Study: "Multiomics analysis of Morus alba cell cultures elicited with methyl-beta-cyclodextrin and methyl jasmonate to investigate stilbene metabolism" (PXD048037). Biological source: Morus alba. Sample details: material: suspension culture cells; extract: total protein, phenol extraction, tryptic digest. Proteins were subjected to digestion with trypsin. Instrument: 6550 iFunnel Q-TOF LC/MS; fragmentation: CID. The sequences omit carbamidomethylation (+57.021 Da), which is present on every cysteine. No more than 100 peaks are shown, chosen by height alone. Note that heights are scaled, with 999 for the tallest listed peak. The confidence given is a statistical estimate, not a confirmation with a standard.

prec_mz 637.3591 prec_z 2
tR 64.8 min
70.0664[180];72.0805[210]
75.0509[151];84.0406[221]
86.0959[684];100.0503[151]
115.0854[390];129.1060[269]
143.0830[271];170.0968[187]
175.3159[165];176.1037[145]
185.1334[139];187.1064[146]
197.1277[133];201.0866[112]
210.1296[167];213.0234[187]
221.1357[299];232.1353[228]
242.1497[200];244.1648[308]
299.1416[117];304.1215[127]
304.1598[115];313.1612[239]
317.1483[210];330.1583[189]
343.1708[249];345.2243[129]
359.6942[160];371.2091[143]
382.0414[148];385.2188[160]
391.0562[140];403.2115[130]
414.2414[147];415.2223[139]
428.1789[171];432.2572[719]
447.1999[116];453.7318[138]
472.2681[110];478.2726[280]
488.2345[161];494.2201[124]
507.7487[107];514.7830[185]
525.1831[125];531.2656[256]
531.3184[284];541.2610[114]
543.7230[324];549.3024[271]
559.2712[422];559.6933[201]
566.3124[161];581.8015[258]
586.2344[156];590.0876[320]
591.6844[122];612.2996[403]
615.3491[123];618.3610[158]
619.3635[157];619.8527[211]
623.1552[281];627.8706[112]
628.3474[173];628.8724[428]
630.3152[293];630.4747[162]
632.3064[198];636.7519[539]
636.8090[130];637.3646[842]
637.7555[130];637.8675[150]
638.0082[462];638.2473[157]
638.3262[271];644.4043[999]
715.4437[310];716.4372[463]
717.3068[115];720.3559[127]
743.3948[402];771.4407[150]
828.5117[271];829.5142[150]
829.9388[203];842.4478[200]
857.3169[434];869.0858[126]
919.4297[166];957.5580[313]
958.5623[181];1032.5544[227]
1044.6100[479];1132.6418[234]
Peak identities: y6 = 644.4043; y4 = 432.2572; imm L/I = 86.0959; y10 = 1044.6100; b6 = 559.2712; b7-H2O = 612.2996; b8 = 743.3948; a2 = 115.0854; y9 = 957.5580; y7 = 715.4437; b7 = 630.3152; y5 = 531.3184; b2 = 143.0830; b4 = 317.1483; imm V = 72.0805; b9 = 842.4478; y9 iso1 = 958.5623; precursor-H2O++ = 628.3474; b5-H2O = 428.1789; y11++ = 566.3124; y4-H2O = 414.2414; y4-NH3 = 415.2223; y3 = 345.2243; b6-H2O = 541.2610
Suggested sequence: AASSELAIVSLGR 99%
Elemental formula: C54H96N16O19
Calculated monoisotopic mass: 1272.7038 Da
Precursor error: -0.1 ppm
Order not fixed by the main ion series: E5-L6, L11-R13